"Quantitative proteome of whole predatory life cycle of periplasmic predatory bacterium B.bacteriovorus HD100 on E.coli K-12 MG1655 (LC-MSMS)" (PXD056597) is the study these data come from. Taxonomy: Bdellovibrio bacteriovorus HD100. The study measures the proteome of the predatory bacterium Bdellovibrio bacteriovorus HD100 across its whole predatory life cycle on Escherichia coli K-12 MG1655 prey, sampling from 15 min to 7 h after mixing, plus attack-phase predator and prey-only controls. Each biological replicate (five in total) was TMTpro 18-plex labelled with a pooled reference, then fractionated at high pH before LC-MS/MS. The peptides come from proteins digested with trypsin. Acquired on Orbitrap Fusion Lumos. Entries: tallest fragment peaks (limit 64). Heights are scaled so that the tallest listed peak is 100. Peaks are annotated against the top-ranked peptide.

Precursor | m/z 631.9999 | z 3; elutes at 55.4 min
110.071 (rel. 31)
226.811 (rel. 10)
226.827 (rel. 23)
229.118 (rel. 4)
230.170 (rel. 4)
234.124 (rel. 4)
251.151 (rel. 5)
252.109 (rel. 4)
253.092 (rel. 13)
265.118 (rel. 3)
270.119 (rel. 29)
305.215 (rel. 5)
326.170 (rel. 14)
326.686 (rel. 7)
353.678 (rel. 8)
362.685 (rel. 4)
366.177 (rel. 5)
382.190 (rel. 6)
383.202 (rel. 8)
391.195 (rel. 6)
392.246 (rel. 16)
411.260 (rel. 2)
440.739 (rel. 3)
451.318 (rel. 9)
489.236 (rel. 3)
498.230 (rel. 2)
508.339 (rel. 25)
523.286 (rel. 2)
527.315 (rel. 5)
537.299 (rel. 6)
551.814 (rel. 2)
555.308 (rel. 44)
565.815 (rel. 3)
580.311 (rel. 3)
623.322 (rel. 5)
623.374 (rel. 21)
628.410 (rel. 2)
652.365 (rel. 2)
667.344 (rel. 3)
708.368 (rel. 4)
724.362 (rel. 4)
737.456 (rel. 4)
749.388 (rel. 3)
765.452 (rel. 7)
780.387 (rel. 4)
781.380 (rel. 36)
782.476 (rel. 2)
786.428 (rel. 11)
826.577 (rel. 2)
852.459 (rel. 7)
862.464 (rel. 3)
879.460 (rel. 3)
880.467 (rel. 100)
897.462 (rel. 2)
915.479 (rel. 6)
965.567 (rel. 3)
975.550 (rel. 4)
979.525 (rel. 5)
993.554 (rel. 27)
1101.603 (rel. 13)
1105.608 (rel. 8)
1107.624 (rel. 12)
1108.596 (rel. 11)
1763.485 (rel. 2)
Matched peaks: y1 (451.318), y2 (508.339), y3 (623.374), y4 (786.428), y5 (915.479), b1 (392.246), b2 (523.286), b3 (580.311), b4 (667.344), b5 (724.362), b6 (781.380), b7 (880.467), b8 (979.525), y5-H2O (897.462), a7 (852.459), tag ion (305.215)
Rank 1: [TMTpro]-SMGSGGVVEYDGK[TMTpro]
Match confidence: 99%
Elemental formula: C69[13C]14H134N16[15N]4O27S; Error: -1.1 ppm; Backbone bonds with an ion: 12 of 12; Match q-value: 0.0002; Protein match: Putative helicase/SNF2 family domain protein (Bd1666, Q6MMG5); Location: 757-769; Organism: Bdellovibrio bacteriovorus; Neutral mass: 1892.978 Da; Order taken from the database: none